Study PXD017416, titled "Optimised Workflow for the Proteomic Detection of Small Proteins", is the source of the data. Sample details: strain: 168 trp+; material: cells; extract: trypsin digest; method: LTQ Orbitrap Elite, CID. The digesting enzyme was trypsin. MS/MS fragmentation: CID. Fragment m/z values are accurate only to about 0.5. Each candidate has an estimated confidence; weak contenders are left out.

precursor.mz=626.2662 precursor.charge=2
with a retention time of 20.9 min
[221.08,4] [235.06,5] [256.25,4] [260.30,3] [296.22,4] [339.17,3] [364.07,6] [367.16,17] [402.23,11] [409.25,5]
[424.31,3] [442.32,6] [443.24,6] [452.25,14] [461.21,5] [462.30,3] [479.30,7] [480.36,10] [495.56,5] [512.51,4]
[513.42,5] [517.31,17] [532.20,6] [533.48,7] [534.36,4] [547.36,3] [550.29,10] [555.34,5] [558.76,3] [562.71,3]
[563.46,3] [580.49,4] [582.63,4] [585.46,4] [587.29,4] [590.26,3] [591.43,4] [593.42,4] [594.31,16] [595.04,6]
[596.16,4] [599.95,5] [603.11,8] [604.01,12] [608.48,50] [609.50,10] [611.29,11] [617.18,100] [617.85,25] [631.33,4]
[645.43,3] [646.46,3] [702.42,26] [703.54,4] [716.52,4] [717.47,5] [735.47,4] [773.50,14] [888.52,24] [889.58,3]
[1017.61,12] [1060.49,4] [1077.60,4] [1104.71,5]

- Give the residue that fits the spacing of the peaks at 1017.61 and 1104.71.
  gap=87.10; residue=serine (S); residue mass=87.03

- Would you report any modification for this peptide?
  Yes, it carries oxidation on M1.

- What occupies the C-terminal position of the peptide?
  Arginine [R].

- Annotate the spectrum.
  402.23 -> y3, 517.31 -> y4, 631.33 -> y5, 702.42 -> y6, 773.50 -> y7, 888.52 -> y8, 1017.61 -> y9, 1104.71 -> y10, 235.06 -> b2, 364.07 -> b3, 479.30 -> b4, 550.29 -> b5, 735.47 -> b7, 1077.60 -> b10, 256.25 -> y2-H2O, 461.21 -> b4-H2O, 532.20 -> b5-H2O, 603.11 -> b6-H2O, 717.47 -> b7-H2O, 1060.49 -> b10-NH3, 617.18 -> precursor-H2O++, 703.54 -> y6 iso1, 889.58 -> y8 iso1

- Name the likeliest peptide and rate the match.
  M[Oxidation]SEDAANDQVR, probability 0.99

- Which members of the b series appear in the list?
  b2, b3, b4, b5, b7 and b10.